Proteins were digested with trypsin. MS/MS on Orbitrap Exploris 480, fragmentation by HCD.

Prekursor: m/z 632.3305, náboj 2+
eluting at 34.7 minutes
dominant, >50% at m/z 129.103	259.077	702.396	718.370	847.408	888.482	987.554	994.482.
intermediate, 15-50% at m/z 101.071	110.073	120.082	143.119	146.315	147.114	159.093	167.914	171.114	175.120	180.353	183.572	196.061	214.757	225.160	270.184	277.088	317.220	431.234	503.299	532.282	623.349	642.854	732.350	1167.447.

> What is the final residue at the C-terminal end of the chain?
It is arginine (R).

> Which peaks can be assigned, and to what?
175.12: y1 +R
431.23: y4 +ANA
532.28: y5 +T
718.37: y6 +W
847.41: y7 +E
994.48: y8 +F
171.11: b2 +GL
270.18: b3 +V
143.12: a2
120.08: imm. F
159.09: imm. W

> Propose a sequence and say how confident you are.
GLVFEWTANAR, probability 0.99

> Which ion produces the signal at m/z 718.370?
The annotation at m/z 718.370 is y6, which stands for the last 6 residues (WTANAR), charge 1+.

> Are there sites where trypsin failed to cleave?
Zero missed sites.

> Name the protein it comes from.
B12-binding domain-containing radical SAM protein (C3Y92_18895, A0A4P6HPH0, Solidesulfovibrio carbinolicus), residues 288 to 298.